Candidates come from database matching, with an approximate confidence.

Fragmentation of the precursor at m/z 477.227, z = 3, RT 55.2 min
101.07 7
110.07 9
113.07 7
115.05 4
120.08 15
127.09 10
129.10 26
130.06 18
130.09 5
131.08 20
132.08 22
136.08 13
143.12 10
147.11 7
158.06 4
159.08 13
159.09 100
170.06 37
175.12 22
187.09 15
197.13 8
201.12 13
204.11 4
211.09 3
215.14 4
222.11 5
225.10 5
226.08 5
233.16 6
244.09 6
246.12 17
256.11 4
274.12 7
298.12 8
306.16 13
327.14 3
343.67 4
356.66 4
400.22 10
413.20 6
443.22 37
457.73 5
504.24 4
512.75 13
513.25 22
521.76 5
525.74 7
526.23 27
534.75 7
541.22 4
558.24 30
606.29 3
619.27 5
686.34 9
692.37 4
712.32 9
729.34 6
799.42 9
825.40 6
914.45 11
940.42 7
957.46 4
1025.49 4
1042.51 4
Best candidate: unassigned
Neutral mass: 1428.659 Da

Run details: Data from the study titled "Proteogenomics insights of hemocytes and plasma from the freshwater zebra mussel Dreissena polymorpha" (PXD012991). Origin (species): Dreissena polymorpha. Proteins were subjected to digestion with trypsin. The spectra were recorded on Q Exactive.